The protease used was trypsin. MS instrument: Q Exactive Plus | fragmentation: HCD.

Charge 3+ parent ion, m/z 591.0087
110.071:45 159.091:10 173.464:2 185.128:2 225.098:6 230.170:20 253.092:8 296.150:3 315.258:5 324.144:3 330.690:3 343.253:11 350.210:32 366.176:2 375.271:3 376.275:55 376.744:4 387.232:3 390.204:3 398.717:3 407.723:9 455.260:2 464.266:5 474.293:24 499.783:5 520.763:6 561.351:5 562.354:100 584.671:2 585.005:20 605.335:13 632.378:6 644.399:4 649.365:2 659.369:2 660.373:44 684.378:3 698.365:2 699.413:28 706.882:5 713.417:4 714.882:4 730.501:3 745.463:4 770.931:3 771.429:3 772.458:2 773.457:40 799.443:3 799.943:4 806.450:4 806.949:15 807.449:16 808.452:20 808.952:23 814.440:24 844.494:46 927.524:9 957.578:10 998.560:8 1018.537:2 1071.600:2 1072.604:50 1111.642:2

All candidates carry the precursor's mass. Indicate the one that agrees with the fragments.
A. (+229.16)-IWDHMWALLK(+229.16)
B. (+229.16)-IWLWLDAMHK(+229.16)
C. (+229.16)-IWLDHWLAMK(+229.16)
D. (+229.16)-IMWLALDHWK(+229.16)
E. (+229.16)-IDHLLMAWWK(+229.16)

D, that is, (+229.16)-IMWLALDHWK(+229.16). The b and y ion matches total 4 for A, 4 for B, 4 for C, 21 for D and 6 for E.

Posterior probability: 0.99
Assignments: 376.275 y1, 562.354 y2, 699.413 y3, 350.210 y3^2, 814.440 y4, 407.723 y4^2, 927.524 y5, 464.266 y5^2, 998.560 y6, 499.783 y6^2, 1111.642 y7, 649.365 y8^2, 714.882 y9^2, 343.253 b1, 474.293 b2, 660.373 b3, 773.457 b4, 844.494 b5, 957.578 b6, 1072.604 b7, 605.335 b8^2, 398.717 y4-H2O^2, 455.260 y5-H2O^2, 315.258 a1, 632.378 a3, 745.463 a4, 585.005 precursor-H2O^3, 185.128 int(LA), 225.098 int(DH-CO), 253.092 int(DH), 296.150 int(HW-CO), 324.144 int(HW), 366.176 int(LDH), 110.071 imm H, 159.091 imm W, 230.170 cleaved tag